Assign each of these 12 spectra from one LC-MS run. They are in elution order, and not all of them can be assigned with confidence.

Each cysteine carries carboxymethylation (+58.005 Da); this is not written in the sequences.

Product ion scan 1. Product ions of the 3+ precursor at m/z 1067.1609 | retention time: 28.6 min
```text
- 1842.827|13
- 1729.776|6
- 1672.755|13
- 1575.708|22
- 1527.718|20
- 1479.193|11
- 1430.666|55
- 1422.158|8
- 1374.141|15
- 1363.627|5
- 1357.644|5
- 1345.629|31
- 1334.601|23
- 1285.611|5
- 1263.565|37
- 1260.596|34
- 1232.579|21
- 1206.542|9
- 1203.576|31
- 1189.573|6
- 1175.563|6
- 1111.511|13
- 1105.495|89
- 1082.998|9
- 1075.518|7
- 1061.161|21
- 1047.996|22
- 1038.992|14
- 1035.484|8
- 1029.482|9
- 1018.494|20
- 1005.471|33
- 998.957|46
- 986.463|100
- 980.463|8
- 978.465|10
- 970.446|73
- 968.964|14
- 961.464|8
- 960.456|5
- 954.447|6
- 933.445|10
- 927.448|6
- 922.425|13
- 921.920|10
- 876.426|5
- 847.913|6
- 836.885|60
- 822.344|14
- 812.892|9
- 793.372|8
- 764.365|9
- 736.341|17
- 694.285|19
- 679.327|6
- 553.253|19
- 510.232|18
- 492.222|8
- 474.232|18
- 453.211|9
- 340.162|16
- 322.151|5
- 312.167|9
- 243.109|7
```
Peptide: GGAGPP[+15.9949]GPEGGKGPAGPP[+15.9949]GP[+15.9949]P[+15.9949]GAAGTP[+15.9949]GLQGM[+15.9949]P[+15.9949]GER (confidence 40%); alternatively other (confidence 60%)
Assignments:
y4: 474.23
y17: 1672.76
y17^2: 836.89
y18 +G: 1729.78
y19 +P[+15.9949]: 1842.83
y19^2: 921.92
y20^2 +P: 970.45
y21^2 +G: 998.96
y23^2 +PA: 1083.00
y24^2 +G: 1111.51
y25^2 +K: 1175.56
y27^2 +GG: 1232.58
y29^2 +PE: 1345.63
y30^2 +G: 1374.14
y31^2 +P[+15.9949]: 1430.67
y32^2 +P: 1479.19
b4: 243.11
b5 +P: 340.16
b6 +P[+15.9949]: 453.21
b7 +G: 510.23
b12: 978.47
b13 +G: 1035.48
b15 +PA: 1203.58
b16 +G: 1260.60
b17 +P: 1357.64
b17^2: 679.33
b19 +P[+15.9949]G: 1527.72
b19^2: 764.37
b25^2: 1005.47
b32^2: 1363.63
y31-NH3^2: 1422.16
b5-H2O: 322.15
b7-H2O: 492.22
b12-H2O: 960.46
a5: 312.17
precursor-H2O^3: 1061.16
y19^2 13C: 922.43

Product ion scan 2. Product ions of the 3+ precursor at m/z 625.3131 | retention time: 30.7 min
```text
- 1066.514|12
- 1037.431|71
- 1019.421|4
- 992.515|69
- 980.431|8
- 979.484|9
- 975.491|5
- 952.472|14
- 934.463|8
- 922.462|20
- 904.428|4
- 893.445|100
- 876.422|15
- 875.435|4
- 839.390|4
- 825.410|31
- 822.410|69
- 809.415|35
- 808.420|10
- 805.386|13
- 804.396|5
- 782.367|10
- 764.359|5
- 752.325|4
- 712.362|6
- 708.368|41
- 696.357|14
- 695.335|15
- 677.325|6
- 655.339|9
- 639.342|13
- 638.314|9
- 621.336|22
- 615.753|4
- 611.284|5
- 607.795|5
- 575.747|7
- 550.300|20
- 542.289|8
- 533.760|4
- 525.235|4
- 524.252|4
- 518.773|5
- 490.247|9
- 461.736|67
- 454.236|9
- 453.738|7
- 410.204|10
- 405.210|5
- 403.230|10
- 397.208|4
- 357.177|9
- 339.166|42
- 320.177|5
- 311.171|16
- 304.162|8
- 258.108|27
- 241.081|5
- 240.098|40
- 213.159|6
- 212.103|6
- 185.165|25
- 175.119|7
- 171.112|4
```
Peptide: IGP[+15.9949]P[+15.9949]GPSGISGP[+15.9949]P[+15.9949]GPP[+15.9949]GPAGK (confidence 60%); alternatively IGPP[+15.9949]GP[+15.9949]SGISGP[+15.9949]P[+15.9949]GPP[+15.9949]GPAGK (confidence 5%); alternatively other (confidence 35%)
The site of the modification is ambiguous.
Assignments (top candidate):
y6: 542.29
y7 +P: 639.34
y7^2: 320.18
y9 +P[+15.9949]G: 809.42
y9^2: 405.21
y10 +P[+15.9949]: 922.46
y10^2: 461.74
y11 +G: 979.48
y11^2: 490.25
y12 +S: 1066.51
y12^2: 533.76
b2 +IG: 171.11
b4 +P[+15.9949]P[+15.9949]: 397.21
b7 +GPS: 638.31
b8 +G: 695.34
b9 +I: 808.42
b11 +SG: 952.47
b8-H2O: 677.33
b11-H2O: 934.46
internal SGP[+15.9949]-H2O: 240.10
internal SGP[+15.9949]: 258.11
internal P[+15.9949]GPA: 339.17

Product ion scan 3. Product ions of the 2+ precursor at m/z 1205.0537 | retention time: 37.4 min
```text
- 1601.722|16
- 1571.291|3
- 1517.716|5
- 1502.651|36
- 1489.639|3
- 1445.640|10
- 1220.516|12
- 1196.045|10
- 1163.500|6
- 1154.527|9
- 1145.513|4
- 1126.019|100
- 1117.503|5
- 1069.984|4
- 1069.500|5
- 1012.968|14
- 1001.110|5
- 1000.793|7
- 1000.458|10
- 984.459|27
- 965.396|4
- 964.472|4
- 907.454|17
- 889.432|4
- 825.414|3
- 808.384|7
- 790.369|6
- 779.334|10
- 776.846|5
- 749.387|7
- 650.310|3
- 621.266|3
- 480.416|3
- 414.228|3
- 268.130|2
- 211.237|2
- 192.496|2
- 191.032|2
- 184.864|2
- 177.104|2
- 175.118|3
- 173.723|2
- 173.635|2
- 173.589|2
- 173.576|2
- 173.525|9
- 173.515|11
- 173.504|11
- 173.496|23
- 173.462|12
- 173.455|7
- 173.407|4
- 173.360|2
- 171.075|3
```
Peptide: TGP[+15.9949]P[+15.9949]GPP[+15.9949]GVVGPQGPTGETGP[+15.9949]M[+15.9949]GER (confidence 70%); alternatively other (confidence 30%)
Assignments:
y1 +R: 175.12
y5: 621.27
y7 +TG: 779.33
y9 +GE: 965.40
y11 +PT: 1163.50
y12 +G: 1220.52
y14 +PQ: 1445.64
y15 +G: 1502.65
y16 +V: 1601.72
y20^2: 984.46
y21^2 +G: 1012.97
y22^2 +P[+15.9949]: 1069.50
y23^2 +P[+15.9949]: 1126.02
y24^2 +G: 1154.53
b9: 808.38
b10 +V: 907.45
b11 +G: 964.47
y23-NH3^2: 1117.50
y24-H2O^2: 1145.51
b9-H2O: 790.37
b10-H2O: 889.43
precursor-H2O^2: 1196.05
internal GP[+15.9949]: 171.08
internal P[+15.9949]GP: 268.13

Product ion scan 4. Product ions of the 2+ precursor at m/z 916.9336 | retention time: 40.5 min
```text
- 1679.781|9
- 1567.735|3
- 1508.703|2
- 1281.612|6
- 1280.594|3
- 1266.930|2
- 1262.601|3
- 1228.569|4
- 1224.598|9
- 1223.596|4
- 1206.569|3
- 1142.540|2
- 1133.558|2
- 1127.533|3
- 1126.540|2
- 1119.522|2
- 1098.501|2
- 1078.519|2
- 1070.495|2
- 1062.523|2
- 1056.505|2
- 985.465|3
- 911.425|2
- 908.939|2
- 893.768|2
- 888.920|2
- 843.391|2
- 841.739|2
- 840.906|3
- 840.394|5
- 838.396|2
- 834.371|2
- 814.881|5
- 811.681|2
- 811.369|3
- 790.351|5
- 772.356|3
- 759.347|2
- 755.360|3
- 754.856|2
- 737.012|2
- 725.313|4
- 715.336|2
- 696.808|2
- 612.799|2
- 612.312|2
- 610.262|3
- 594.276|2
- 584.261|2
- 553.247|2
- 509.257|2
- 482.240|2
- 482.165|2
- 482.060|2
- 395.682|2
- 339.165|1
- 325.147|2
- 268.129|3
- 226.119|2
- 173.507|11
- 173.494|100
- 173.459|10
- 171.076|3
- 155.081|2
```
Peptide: GPP[+15.9949]GPMGPP[+15.9949]GLAGPP[+15.9949]GESGR (confidence 35%); alternatively other (confidence 65%)
Assignments:
y7: 715.34
y8 +G: 772.36
y9 +A: 843.39
y12 +P[+15.9949]GL: 1126.54
y13 +P: 1223.60
y13^2: 612.31
y16 +PMG: 1508.70
y16^2: 754.86
b2 +GP: 155.08
b3 +P[+15.9949]: 268.13
b4 +G: 325.15
b6 +PM: 553.25
b7 +G: 610.26
y13-NH3: 1206.57
y14-H2O: 1262.60
y16^2 13C: 755.36

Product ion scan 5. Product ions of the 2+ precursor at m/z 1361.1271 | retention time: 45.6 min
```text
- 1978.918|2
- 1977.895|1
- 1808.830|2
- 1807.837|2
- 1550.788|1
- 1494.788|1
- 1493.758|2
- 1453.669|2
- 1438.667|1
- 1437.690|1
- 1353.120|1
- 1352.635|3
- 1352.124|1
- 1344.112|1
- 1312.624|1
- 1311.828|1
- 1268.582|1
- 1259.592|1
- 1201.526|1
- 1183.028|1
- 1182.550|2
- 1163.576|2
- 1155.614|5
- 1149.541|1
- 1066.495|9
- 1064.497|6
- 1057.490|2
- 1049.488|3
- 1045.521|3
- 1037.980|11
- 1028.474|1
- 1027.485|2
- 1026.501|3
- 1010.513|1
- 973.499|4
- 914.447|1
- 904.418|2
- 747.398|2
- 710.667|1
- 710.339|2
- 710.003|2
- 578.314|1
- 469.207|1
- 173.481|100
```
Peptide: GFSGLQGPP[+15.9949]GPP[+15.9949]GSP[+15.9949]GEQGPSGASGP[+15.9949]AGPR (confidence 10%); alternatively GFSGLQGPP[+15.9949]GPP[+15.9949]GSP[+15.9949]GEQGPSGASGPAGP[+15.9949]R (confidence 10%); alternatively GFSGLQGPP[+15.9949]GPP[+15.9949]GSP[+15.9949]GEQGP[+15.9949]SGASGPAGPR (confidence 10%); alternatively other (confidence 70%)
The site of the modification is ambiguous.
Assignments (top candidate):
y12: 1026.50
y16: 1453.67
y20: 1807.84
y20^2: 904.42
y22 +P[+15.9949]G: 1977.90
y23^2 +P: 1037.98
y24^2 +G: 1066.50
b10: 914.45
b14: 1268.58
b16 +P[+15.9949]G: 1438.67
y24-H2O^2: 1057.49
precursor-H2O^2: 1352.12
precursor-NH3^2: 1352.64
y20 13C: 1808.83

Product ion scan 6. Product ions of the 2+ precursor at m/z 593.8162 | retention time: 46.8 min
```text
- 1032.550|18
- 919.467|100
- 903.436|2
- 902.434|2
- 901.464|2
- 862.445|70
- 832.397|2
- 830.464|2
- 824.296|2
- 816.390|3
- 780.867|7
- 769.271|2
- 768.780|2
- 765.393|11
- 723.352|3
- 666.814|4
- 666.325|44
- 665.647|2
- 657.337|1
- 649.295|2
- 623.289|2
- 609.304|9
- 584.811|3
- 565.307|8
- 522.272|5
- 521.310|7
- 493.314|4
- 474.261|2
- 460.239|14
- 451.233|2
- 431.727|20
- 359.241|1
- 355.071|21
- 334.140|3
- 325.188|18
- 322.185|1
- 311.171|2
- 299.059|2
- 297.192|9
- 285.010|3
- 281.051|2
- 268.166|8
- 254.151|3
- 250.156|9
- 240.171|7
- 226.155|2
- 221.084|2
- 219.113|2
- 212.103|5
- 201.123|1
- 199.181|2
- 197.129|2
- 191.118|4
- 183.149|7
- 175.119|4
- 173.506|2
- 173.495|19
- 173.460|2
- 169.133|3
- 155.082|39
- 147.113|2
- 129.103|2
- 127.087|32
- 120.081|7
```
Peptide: GPIGPVGSAM[+31.9898]LR (confidence 90%)
PTMs: dioxidation on M10
Intensity explained: 78%
Assignments:
y1 +R: 175.12
y3 +M[+31.9898]L: 451.23
y4 +A: 522.27
y5 +S: 609.30
y6 +G: 666.33
y7 +V: 765.39
y8 +P: 862.45
y8^2: 431.73
y9 +G: 919.47
y9^2: 460.24
y10 +I: 1032.55
y11^2 +P: 565.31
b2 +GP: 155.08
b3 +I: 268.17
b4 +G: 325.19
b6 +PV: 521.31
y6-NH3: 649.30
y9-H2O: 901.46
y9-NH3: 902.43
b3-H2O: 250.16
a2: 127.09
a3: 240.17
a4: 297.19
a6: 493.31
precursor-H2O^2: 584.81
internal PV-CO: 169.13
internal PV: 197.13
internal GPV: 254.15
internal GPVG: 311.17

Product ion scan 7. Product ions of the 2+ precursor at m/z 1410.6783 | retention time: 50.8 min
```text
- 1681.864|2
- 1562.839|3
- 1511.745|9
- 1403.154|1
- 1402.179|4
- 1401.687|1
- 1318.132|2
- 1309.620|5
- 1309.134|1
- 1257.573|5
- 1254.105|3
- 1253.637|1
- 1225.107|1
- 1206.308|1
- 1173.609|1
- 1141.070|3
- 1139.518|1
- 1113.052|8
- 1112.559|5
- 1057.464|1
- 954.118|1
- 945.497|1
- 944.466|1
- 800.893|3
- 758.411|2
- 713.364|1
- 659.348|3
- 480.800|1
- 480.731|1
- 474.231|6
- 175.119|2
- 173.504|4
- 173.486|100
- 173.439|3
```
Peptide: GEQGPAGPP[+15.9949]GFQGLP[+15.9949]GPAGTAGEVGKP[+15.9949]GER (confidence 35%); alternatively other (confidence 65%)
Assignments:
y1 +R: 175.12
y4 +P[+15.9949]GE: 474.23
y6 +GK: 659.35
y7 +V: 758.41
y9 +GE: 944.47
y12 +GTA: 1173.61
y16: 1511.75
y18 +GL: 1681.86
y23^2: 1112.56
y24^2 +G: 1141.07
y26^2 +PA: 1225.11
y27^2 +G: 1253.64
b12: 1139.52
b14 +GL: 1309.62
y28-NH3^2: 1309.13
precursor-H2O^2: 1401.69
precursor-NH3^2: 1402.18
y23^2 13C: 1113.05

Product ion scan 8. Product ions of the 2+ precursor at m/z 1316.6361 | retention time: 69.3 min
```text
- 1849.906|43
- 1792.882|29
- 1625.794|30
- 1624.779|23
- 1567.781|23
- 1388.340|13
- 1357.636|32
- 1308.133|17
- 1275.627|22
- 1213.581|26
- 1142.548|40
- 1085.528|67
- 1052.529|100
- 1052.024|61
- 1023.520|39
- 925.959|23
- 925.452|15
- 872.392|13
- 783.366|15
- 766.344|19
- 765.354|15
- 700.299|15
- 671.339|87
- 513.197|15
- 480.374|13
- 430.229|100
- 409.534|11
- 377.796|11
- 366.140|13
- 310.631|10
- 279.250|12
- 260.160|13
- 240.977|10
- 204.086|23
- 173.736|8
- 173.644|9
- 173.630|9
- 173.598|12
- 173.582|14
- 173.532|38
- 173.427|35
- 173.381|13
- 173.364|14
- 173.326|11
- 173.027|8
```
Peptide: GNDGSVGPVGPAGPIGSAGPP[+15.9949]GFP[+15.9949]GAP[+15.9949]GP[+15.9949]K (confidence 35%); alternatively other (confidence 65%)
Assignments:
y2 +P[+15.9949]K: 260.16
y4 +P[+15.9949]G: 430.23
y7 +P[+15.9949]GA: 671.34
y11: 1085.53
y12 +G: 1142.55
y13 +A: 1213.58
y15 +GS: 1357.64
y17 +PI: 1567.78
y18 +G: 1624.78
y20 +PA: 1792.88
y21 +G: 1849.91
y21^2: 925.45
y23^2 +PV: 1023.52
y24^2 +G: 1052.02
b9: 783.37
b15: 1275.63
b6-NH3: 513.20
b9-H2O: 765.35
b9-NH3: 766.34
precursor-NH3^2: 1308.13
y21^2 13C: 925.96
y24^2 13C: 1052.53
y18 13C: 1625.79

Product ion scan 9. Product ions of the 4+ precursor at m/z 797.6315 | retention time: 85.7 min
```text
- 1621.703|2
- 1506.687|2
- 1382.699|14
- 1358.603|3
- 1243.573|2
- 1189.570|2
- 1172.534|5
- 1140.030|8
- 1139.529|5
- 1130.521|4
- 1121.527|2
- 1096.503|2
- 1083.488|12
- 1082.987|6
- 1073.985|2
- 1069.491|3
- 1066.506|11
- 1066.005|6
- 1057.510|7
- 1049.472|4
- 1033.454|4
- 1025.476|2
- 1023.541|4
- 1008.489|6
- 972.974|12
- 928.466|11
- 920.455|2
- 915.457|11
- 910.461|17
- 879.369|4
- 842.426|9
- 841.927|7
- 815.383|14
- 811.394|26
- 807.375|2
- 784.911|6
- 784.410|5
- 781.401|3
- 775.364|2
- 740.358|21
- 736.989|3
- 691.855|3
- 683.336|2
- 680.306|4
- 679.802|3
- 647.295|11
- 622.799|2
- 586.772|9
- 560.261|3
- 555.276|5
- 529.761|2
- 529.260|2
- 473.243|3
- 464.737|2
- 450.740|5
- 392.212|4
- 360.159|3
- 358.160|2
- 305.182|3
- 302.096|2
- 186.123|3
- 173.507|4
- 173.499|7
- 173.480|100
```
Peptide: FGAFHSPALEDADFDGKPM[+31.9898]VLVAGQYSTGK (confidence 85%); alternatively other (confidence 15%)
PTMs: dioxidation on M19
Intensity explained: 67%
Assignments:
y3 +TGK: 305.18
y4 +S: 392.21
y5 +Y: 555.28
y6 +Q: 683.34
y7 +G: 740.36
y8 +A: 811.39
y9 +V: 910.46
y10 +L: 1023.54
y13 +PM[+31.9898]V: 1382.70
y13^2: 691.86
y15^2 +GK: 784.41
y16^2 +D: 841.93
y17^2 +F: 915.46
y18^2 +D: 972.97
y19^2 +A: 1008.49
y20^2 +D: 1066.01
y21^2 +E: 1130.52
b5: 560.26
b6 +S: 647.30
b8 +PA: 815.38
b9 +L: 928.47
b9^2: 464.74
b10 +E: 1057.51
b10^2: 529.26
b11 +D: 1172.53
b11^2: 586.77
b12 +A: 1243.57
b13 +D: 1358.60
b13^2: 679.80
b19^2: 1033.45
b20^2 +V: 1082.99
b21^2 +L: 1139.53
y2-H2O: 186.12
y21-H2O^2: 1121.53
b20-H2O^2: 1073.99
internal DAD: 302.10
internal LED: 358.16
internal PM[+31.9898]V: 360.16
internal PM[+31.9898]VL: 473.24
b10^2 13C: 529.76
b13^2 13C: 680.31
y15^2 13C: 784.91
y16^2 13C: 842.43
y20^2 13C: 1066.51
b20^2 13C: 1083.49
b21^2 13C: 1140.03

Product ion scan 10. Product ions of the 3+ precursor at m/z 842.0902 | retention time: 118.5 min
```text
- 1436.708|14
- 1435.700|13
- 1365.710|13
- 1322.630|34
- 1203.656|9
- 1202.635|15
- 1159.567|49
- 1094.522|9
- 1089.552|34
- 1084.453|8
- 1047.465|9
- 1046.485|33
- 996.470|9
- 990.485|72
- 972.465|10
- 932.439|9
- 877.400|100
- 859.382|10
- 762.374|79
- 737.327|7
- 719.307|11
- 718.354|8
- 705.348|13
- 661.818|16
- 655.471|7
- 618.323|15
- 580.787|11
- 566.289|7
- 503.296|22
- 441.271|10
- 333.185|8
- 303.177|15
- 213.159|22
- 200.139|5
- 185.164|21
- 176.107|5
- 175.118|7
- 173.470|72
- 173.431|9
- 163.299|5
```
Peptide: IVLDPSGSM[+31.9898]NIYLVLDGSDSIGAR (confidence 85%); alternatively other (confidence 15%)
PTMs: dioxidation on M9
Intensity explained: 71%
Assignments:
y1 +R: 175.12
y3 +GA: 303.18
y5 +SI: 503.30
y6 +D: 618.32
y7 +S: 705.35
y8 +G: 762.37
y9 +D: 877.40
y10 +L: 990.49
y11 +V: 1089.55
y12 +L: 1202.64
y13 +Y: 1365.71
b2 +IV: 213.16
b4 +LD: 441.27
b9: 932.44
b10 +N: 1046.49
b11 +I: 1159.57
b12 +Y: 1322.63
y9-H2O: 859.38
y10-H2O: 972.47
a2: 185.16

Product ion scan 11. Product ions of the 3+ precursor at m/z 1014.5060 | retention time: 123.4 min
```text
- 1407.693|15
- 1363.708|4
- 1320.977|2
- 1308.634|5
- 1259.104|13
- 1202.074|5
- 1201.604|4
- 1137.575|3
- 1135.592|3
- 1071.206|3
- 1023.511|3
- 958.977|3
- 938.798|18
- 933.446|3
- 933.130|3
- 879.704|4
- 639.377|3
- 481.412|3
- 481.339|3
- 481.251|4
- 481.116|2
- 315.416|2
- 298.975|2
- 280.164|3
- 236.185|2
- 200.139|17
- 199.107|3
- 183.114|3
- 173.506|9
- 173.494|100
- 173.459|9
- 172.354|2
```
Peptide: NIPTVNEN[+0.9840]LENYYLEVNELEKFEVK (confidence 60%); alternatively NIPTVN[+0.9840]ENLENYYLEVNELEKFEVK (confidence 20%); alternatively other (confidence 20%)
The site of the modification is ambiguous.
Assignments (top candidate):
y9: 1135.59
y11 +EV: 1363.71
y15^2: 958.98
y16^2 +E: 1023.51
y18^2 +N[+0.9840]L: 1137.58
y19^2 +E: 1202.07
y20^2 +N: 1259.10
y21^2 +V: 1308.63
y23^2 +PT: 1407.69
y23^3: 938.80
a2: 200.14

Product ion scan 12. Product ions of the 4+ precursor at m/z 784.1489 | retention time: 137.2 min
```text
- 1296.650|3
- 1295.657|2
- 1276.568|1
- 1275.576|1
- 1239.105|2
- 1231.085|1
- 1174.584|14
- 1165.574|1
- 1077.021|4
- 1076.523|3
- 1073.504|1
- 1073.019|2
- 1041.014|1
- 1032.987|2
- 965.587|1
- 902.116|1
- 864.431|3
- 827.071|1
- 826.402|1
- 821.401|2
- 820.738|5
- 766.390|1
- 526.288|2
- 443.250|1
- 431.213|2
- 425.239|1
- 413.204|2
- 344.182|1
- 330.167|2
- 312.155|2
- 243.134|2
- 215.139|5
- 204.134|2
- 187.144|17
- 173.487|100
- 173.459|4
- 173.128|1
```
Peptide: TIESILEPVAQQISHLVIM[+15.9949]H[+15.9949]EEGEVDGK (confidence 20%); alternatively TIESILEPVAQQISH[+15.9949]LVIM[+15.9949]HEEGEVDGK (confidence 10%); alternatively other (confidence 70%)
The site of the modification is ambiguous.
Assignments (top candidate):
y2 +GK: 204.13
y11: 1275.58
y18^2: 1041.01
y19^2 +A: 1076.52
y21^2 +PV: 1174.58
y22^2 +E: 1239.11
y22^3: 826.40
y23^2 +L: 1295.66
b2 +TI: 215.14
b3 +E: 344.18
b4 +S: 431.21
y21-H2O^2: 1165.57
b4-H2O: 413.20
b5-H2O: 526.29
a2: 187.14
internal IES-H2O: 312.16
internal IES: 330.17
internal IESI: 443.25
y19^2 13C: 1077.02
y11 13C: 1276.57

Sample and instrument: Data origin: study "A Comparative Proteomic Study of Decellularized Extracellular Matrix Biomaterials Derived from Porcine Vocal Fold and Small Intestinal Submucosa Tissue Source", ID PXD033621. Sample source (organism): Sus scrofa. Recorded for this sample: material: small intestinal submucosa; treatment: decellularized (commercial). Enzymatic digestion was performed using trypsin. Data acquired on Orbitrap Fusion.